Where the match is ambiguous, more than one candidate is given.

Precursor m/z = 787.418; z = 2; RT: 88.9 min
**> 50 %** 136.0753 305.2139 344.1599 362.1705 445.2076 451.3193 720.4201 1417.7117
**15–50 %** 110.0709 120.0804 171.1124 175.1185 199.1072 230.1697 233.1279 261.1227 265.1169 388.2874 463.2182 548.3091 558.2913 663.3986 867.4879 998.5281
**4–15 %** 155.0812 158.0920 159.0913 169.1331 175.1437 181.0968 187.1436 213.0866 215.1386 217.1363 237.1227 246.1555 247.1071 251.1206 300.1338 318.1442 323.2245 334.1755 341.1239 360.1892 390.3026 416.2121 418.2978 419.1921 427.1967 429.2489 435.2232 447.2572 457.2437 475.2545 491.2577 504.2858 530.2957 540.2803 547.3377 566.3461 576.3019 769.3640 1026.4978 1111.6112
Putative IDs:
* TPYTIMFGPDK(tmtpro) [98%]
Modifications: a TMTpro tag on K11
Molecular formula: C67[13C]7H113N13[15N]2O20S
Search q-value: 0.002
Source protein: Calnexin (Canx, P35564)
Protein positions: 184-194
Fragment matches: 120.0804 imm. F, 136.0753 imm. Y, 155.0812 internal GP, 171.1124 a2, 181.0968 b2-H2O, 187.1436 internal TI-CO, 199.1072 b2, 213.0866 internal PD, 215.1386 internal TI, 233.1279 internal PY-CO, 237.1227 internal YT-CO, 247.1071 internal YT-H2O, 261.1227 internal PY, 265.1169 internal YT, 305.2139 intact tag, 334.1755 a3, 344.1599 b3-H2O, 362.1705 b3, 435.2232 a4, 445.2076 b4-H2O, 451.3193 y1, 463.2182 b4, 475.2545 internal PYTI, 491.2577 y6-NH3^2+, 548.3091 a5, 558.2913 b5-H2O, 566.3461 y2, 576.3019 b5, 663.3986 y3, 720.4201 y4, 867.4879 y5, 998.5281 y6, 1111.6112 y7

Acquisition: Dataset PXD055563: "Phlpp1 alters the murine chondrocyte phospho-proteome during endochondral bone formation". In terms of species, the sample is from Mus musculus. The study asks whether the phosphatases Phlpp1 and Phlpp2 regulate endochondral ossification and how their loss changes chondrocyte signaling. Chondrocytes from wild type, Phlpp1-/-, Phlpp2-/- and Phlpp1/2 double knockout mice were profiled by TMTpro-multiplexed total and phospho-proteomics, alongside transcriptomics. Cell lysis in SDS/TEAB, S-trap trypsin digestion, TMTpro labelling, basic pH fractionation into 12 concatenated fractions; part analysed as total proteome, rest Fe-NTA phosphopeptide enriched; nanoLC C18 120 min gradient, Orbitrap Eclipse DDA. Conditions of this sample: material: chondrocytes; extract: total protein (unenriched); fraction: 06. Proteolytic enzyme: trypsin.